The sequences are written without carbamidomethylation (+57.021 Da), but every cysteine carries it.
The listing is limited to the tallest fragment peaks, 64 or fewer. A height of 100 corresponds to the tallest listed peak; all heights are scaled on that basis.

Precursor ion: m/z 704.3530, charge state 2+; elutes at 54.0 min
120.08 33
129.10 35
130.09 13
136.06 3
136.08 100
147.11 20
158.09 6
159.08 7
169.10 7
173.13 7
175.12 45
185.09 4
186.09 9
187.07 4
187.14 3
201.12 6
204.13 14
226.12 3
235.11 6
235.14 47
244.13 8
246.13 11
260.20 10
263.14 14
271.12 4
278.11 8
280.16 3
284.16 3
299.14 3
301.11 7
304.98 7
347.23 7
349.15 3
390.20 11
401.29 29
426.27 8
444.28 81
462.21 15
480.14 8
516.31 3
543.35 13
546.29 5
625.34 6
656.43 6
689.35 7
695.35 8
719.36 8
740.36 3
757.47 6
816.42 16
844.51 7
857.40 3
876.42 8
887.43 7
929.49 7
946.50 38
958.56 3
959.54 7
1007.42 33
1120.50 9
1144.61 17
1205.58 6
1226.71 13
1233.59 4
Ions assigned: 120.08: imm(F); 158.09: y1-17; 175.12: y1; 401.29: y3; 462.21: b4; 516.31: y4; 695.35: p-18^2+; 946.50: y8; 1007.42: b9; 1120.50: b10; 1233.59: b11
Best hit: SSMRPGFEDIIR, fairly confident, 90%
PTMs: none
Formula: C60H98N18O19S
Calculated monoisotopic mass: 1406.6976 Da
Precursor error: -4.4 ppm
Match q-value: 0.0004
Protein: Nuclear receptor coactivator 3 (Ncoa3, O09000)

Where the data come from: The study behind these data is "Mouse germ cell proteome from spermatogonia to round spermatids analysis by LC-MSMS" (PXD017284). Sample species: Mus musculus. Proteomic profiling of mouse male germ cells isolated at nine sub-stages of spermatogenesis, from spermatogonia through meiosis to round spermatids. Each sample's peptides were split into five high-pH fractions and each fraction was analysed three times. Experimental condition: material: male germ cells; fraction: fraction 3. Protease: trypsin. The spectra come from Q Exactive HF, and fragmentation was by HCD.